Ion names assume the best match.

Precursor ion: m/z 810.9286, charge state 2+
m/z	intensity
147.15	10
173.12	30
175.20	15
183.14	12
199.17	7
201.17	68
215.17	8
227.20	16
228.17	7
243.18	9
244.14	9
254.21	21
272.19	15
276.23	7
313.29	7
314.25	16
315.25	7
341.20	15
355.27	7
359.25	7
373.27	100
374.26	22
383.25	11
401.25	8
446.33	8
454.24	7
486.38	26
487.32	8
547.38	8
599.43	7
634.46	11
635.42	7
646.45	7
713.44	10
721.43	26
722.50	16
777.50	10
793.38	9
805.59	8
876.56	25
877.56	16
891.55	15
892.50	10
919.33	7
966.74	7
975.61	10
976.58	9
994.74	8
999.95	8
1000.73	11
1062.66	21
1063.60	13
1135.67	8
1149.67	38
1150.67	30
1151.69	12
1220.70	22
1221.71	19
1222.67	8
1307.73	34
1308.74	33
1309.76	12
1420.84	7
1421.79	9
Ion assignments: 147.15 = y1 +K | 276.23 = y2 +E | 373.27 = y3 +P | 486.38 = y4 +L | 599.43 = y5 +L | 713.44 = y6 +N | 876.56 = y7 +Y | 975.61 = y8 +V | 1062.66 = y9 +S | 1149.67 = y10 +S | 1220.70 = y11 +A | 1307.73 = y12 +S | 1420.84 = y13 +L | 201.17 = b2 +AE | 314.25 = b3 +L | 401.25 = b4 +S | 646.45 = b7 +ASS | 1135.67 = b11 | 355.27 = y3-H2O | 183.14 = b2-H2O | 383.25 = b4-H2O | 454.24 = b5-H2O | 173.12 = a2 | 374.26 = y3 iso1 | 487.32 = y4 iso1 | 877.56 = y7 iso1 | 1063.60 = y9 iso1 | 1150.67 = y10 iso1 | 1221.71 = y11 iso1 | 1308.74 = y12 iso1
Candidate sequences:
* AELSASSVYNLLPEK - near certain, 99%
PTMs: none; Chemical formula: C72H117N17O25; Monoisotopic mass: 1619.8407 Da; Mass error: +1.2 ppm; Share of listed intensity explained: 64%; Bond coverage: 13 of 14; Order not shown by the fragments: A1-E2

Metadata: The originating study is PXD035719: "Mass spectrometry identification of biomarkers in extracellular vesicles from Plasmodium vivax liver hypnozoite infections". Digestion protease: trypsin. Fragmentation was carried out by HCD, with Orbitrap Fusion Lumos as the instrument. The fragment scans are low resolution (about ±0.5 m/z).